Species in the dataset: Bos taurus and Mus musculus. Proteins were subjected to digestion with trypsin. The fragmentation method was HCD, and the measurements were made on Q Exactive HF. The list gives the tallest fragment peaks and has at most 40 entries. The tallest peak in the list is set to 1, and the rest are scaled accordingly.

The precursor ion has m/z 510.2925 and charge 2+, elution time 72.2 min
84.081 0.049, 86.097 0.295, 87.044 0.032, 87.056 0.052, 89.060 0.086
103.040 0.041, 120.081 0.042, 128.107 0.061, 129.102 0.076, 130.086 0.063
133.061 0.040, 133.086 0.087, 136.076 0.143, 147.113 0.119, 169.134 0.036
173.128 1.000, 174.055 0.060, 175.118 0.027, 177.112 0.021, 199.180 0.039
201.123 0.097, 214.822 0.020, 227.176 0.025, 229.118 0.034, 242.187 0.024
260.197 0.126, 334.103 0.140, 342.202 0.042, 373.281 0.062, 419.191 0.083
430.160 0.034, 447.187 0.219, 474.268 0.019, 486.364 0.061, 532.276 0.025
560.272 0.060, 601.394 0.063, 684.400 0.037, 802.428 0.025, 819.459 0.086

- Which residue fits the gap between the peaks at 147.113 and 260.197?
  The gap comes to 113.084. The residue that fits is leucine or isoleucine (L/I), residue mass 113.084.

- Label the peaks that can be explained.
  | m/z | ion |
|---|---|
| 84.081 | immonium K-NH3 |
| 86.097 | immonium L/I |
| 129.102 | y1-H2O |
| 130.086 | y1-NH3 |
| 147.113 | y1 |
| 173.128 | a2 |
| 199.180 | internal-LL-CO |
| 201.123 | b2 |
| 227.176 | internal-LL |
| 229.118 | internal-DL |
| 242.187 | y2-H2O |
| 260.197 | y2 |
| 334.103 | internal-W(diox)D |
| 342.202 | internal-DLL |
| 373.281 | y3 |
| 419.191 | b3 |
| 447.187 | internal-IW(diox)D |
| 486.364 | y4 |
| 560.272 | internal-IW(diox)DL |
| 601.394 | y5 |
| 802.428 | y6-NH3 |
| 819.459 | y6 |

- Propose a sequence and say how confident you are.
  SIW(diox)DLLLK - 0.85 or none of these - 0.15

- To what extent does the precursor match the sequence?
  Error +0.5 ppm vs. calculated m/z 510.2922.

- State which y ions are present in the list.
  y1, y2, y3, y4, y5 and y6.